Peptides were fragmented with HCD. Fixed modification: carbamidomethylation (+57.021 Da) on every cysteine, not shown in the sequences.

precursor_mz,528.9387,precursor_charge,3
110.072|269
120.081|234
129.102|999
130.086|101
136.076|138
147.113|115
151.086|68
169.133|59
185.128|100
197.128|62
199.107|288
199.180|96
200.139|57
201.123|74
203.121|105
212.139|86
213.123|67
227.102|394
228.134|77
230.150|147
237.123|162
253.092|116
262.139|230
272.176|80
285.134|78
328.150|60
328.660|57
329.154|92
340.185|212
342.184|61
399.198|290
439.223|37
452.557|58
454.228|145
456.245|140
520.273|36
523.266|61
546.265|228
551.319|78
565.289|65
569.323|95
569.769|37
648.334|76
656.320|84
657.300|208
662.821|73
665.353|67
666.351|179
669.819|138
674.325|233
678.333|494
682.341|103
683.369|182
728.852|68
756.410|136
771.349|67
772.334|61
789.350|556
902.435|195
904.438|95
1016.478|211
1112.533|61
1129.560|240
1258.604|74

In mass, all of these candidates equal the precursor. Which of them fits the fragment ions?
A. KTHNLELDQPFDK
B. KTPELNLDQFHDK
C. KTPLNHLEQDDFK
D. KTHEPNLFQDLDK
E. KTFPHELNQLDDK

Option B. Matched fragment ions of the b and y series: 5 for A, 18 for B, 5 for C, 5 for D and 5 for E.

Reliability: 0.99
Fragment assignments: 110.07 = immonium H; 120.08 = immonium F; 129.10 = y1-H2O; 130.09 = y1-NH3; 147.11 = y1; 199.11 = int(TP); 200.14 = int(LN-CO); 212.14 = b2-H2O; 213.12 = b2-NH3; 227.10 = int(PE); 228.13 = int(LN); 230.15 = b2; 253.09 = int(HD); 262.14 = y2; 285.13 = int(FH); 328.15 = int(TPE); 328.66 = y5-H2O^2; 329.15 = y5-NH3^2; 340.19 = int(PEL); 399.20 = y3; 439.22 = b4-NH3; 452.56 = y11^3; 454.23 = int(PELN); 456.25 = b4; 520.27 = b9^2; 523.27 = prec-NH3^3; 546.27 = y4; 551.32 = b5-H2O; 565.29 = y9^2; 569.32 = b5; 656.32 = y5-H2O; 657.30 = y5-NH3; 666.35 = b6-NH3; 669.82 = y11-NH3^2; 674.33 = y5; 678.33 = y11^2; 682.34 = int(PELNLD); 683.37 = b6; 728.85 = y12^2; 789.35 = y6; 902.44 = y7; 1016.48 = y8; 1112.53 = y9-NH3; 1129.56 = y9; 1258.60 = y10